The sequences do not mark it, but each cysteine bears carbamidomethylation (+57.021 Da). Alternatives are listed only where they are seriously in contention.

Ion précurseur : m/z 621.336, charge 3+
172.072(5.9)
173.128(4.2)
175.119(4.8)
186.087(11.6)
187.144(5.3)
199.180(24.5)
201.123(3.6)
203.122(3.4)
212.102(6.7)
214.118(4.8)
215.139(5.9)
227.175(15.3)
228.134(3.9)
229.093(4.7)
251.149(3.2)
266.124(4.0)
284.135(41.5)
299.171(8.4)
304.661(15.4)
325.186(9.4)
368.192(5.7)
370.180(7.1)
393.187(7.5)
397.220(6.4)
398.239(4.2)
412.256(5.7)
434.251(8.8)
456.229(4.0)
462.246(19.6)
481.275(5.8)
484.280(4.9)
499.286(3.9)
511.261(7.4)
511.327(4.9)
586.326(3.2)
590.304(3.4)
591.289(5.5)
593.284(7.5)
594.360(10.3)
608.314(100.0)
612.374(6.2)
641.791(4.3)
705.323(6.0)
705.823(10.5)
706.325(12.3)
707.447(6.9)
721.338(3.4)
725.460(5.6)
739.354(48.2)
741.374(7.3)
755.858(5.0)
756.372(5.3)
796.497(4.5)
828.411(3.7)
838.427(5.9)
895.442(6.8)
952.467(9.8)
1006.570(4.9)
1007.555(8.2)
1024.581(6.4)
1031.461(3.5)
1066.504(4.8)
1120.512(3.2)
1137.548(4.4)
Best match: LLGQVTIANGGVMPNIHQ
Conf.: 0.50
Other contenders: ILGQVTIANGGVMPNIHQ (0.50)
Ions assigned, assuming the first: y2 at 284.135 | y3 at 397.220 | y4 at 511.261 | y5 at 608.314 | y5 2+ at 304.661 | y6 at 739.354 | y6 2+ at 370.180 | y7 at 838.427 | y8 at 895.442 | y9 at 952.467 | y10 at 1066.504 | y11 at 1137.548 | b2 at 227.175 | b4 at 412.256 | b5 at 511.327 | b6 at 612.374 | b7 at 725.460 | b8 at 796.497 | b11 at 1024.581 | y2-H2O at 266.124 | y5-NH3 at 591.289 | y11-NH3 at 1120.512 | b6-H2O at 594.360 | b7-H2O at 707.447 | b11-H2O at 1006.570 | b11-NH3 at 1007.555 | a2 at 199.180 | int NG at 172.072 | int VT-CO at 173.128 | int GQ at 186.087 | int TI-CO at 187.144 | int VT at 201.123 | int PN at 212.102 | int GGV at 214.118 | int TI at 215.139 | int QV at 228.134 | int NGG at 229.093 | int IH at 251.149 | int LGQ at 299.171 | int PNI at 325.186 | int LGQV at 398.239 | int MPNI at 456.229 | int PNIH at 462.246

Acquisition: This one is from Nicotiana benthamiana. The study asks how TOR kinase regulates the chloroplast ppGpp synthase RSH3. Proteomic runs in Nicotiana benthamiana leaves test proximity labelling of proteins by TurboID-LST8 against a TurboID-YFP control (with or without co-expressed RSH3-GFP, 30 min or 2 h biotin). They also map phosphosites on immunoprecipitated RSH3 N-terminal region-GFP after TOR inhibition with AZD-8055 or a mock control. enzyme=trypsin. The mass spectrometer used was Q Exactive, with HCD as the fragmentation method.